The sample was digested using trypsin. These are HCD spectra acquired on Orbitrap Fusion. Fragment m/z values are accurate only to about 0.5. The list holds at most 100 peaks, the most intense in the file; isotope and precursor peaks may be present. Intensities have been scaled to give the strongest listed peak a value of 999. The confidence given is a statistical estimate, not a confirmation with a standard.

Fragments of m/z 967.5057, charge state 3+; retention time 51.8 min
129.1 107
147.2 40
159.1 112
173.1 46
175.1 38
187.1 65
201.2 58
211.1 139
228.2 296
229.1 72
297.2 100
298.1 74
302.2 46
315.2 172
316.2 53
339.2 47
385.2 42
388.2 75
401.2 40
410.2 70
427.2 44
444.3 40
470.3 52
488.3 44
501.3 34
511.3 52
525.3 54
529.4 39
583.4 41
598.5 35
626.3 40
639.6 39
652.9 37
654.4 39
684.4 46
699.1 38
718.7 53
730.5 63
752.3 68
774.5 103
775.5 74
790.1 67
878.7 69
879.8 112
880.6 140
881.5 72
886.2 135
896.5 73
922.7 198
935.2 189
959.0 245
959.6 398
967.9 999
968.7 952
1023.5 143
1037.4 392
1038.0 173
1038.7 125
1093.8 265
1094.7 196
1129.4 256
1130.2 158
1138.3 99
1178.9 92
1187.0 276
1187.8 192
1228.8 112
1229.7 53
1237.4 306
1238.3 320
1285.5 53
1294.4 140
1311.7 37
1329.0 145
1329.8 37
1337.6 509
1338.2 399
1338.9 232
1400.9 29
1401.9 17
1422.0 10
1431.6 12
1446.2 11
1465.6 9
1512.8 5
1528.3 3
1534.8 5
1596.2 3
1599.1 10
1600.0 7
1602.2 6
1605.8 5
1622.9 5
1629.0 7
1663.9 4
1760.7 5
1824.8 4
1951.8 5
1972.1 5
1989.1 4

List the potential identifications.
VQSLTDALTQSSASLSSTQDKNLHLQK
Confidence: 0.99
Not ruled out: n/a

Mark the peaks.
- 129.1: y_1-H2O
- 147.2: y_1
- 211.1: b_2-NH3
- 228.2: b_2
- 297.2: b_3-H2O
- 315.2: b_3
- 388.2: y_3
- 410.2: b_4-H2O
- 501.3: a_5
- 511.3: b_5-H2O
- 525.3: y_4
- 529.4: b_5
- 626.3: b_6-H2O
- 880.6: y_7
- 881.5: y_7 iso1
- 922.7: y_17 2+
- 1037.4: y_19 2+
- 1093.8: y_20 2+
- 1129.4: y_21 2+
- 1187.0: y_22 2+
- 1237.4: y_23 2+
- 1311.7: y_11
- 1337.6: y_25 2+
- 1972.1: y_18

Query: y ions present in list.
y1, y3, y4, y7, y11, y17, y18, y19, y20, y21, y22, y23 and y25.

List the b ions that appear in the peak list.
b2, b3 and b5.

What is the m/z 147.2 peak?
m/z 147.2 is identified as y_1, representing the last residue (K), charge 1+.